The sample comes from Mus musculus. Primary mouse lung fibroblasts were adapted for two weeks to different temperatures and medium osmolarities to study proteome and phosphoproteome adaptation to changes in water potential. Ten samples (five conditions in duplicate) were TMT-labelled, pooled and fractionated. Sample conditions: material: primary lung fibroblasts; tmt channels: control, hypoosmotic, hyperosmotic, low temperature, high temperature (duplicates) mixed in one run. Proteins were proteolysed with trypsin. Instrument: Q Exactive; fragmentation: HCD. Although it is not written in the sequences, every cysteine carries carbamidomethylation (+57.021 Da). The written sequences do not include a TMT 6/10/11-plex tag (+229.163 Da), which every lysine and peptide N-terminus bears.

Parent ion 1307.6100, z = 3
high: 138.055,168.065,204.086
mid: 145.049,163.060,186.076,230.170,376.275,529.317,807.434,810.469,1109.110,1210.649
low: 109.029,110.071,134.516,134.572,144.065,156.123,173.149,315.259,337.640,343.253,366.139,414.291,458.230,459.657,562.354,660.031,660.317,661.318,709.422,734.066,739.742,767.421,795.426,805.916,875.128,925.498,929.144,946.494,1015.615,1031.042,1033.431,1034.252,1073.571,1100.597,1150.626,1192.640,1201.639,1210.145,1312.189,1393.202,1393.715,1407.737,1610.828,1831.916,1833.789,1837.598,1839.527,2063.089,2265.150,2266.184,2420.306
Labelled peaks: y1 (376.275); y2 (562.354); y3 (709.422); y4 (810.469); y5 (925.498); b1 (343.253); b2 (414.291); b3 (529.317); b5 (1015.615); b8 (1407.737); a1 (315.259); HexNAc fragment (138.055); HexNAc fragment (144.065); HexNAc-2H2O (168.065); HexNAc-H2O (186.076); HexNAc (204.086); HexHexNAc (366.139); Y0+++ (739.742); Y1+++ (807.434); Y2+++ (875.128); Y3+++ (929.144); Y0++ (1109.110); Y1++ (1210.649); Y2++ (1312.189); Y3++ (1393.202); Y1 (2420.306); tag ion (230.170); Y3++ 13C (1393.715)
Match: IADEKYN(HexNAc2Hex8)DTFWK with an M+1 precursor (fairly high)
Modified residues: an N-glycan of composition HexNAc2Hex8 on N7
Molecular formula: C159[13C]12H266N21[15N]3O78
Theoretical neutral mass: 3918.7899 Da
Backbone bonds with an ion: 9 of 11
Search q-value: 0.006
Protein match: Endoplasmin (Hsp90b1, P08113)
Precursor neutral mass: 3919.808 Da (M+1 peak)
Residues whose order the peaks leave open: E4-K5, Y6-N7